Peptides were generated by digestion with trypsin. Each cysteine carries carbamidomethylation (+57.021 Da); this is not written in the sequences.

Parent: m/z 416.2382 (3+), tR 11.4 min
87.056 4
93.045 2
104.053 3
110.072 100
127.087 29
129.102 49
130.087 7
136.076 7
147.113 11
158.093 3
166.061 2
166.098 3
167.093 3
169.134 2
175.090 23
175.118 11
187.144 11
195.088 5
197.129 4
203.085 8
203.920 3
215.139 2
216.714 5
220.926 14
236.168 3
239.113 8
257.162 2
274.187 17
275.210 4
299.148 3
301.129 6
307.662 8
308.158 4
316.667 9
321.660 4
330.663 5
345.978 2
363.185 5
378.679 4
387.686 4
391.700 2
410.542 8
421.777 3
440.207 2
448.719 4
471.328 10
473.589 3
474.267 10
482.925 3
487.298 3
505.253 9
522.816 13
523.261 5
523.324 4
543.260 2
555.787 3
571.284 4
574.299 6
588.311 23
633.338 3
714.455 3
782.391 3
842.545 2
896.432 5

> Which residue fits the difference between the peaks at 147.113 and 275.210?
A residue mass of 128.095, that of lysine (K), matches the observed gap of 128.097.

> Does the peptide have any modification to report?
No.

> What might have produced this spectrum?
AMAMKKDPVKK
Chance of being right: 0.99
Next best: none in contention

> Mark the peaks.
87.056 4 n/a
93.045 2 n/a
104.053 3 Imm-M
110.072 100 n/a
127.087 29 n/a
129.102 49 y1-H2O
130.087 7 y1-NH3
136.076 7 n/a
147.113 11 y1
158.093 3 n/a
166.061 2 n/a
166.098 3 n/a
167.093 3 n/a
169.134 2 n/a
175.090 23 a2
175.118 11 n/a
187.144 11 n/a
195.088 5 n/a
197.129 4 n/a
203.085 8 b2
203.920 3 n/a
215.139 2 n/a
216.714 5 n/a
220.926 14 n/a
236.168 3 y4++
239.113 8 n/a
257.162 2 n/a
274.187 17 n/a
275.210 4 y2
299.148 3 n/a
301.129 6 n/a
307.662 8 n/a
308.158 4 n/a
316.667 9 n/a
321.660 4 n/a
330.663 5 n/a
345.978 2 n/a
363.185 5 n/a
378.679 4 n/a
387.686 4 n/a
391.700 2 n/a
410.542 8 n/a
421.777 3 y7++
440.207 2 n/a
448.719 4 n/a
471.328 10 y4
473.589 3 n/a
474.267 10 n/a
482.925 3 n/a
487.298 3 y8++
505.253 9 n/a
522.816 13 y9++
523.261 5 n/a
523.324 4 n/a
543.260 2 n/a
555.787 3 n/a
571.284 4 n/a
574.299 6 n/a
588.311 23 n/a
633.338 3 n/a
714.455 3 y6
782.391 3 n/a
842.545 2 y7
896.432 5 n/a

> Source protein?
Heterogeneous nuclear ribonucleoprotein A/B (HNRNPAB, Q99729), residues 144 to 154.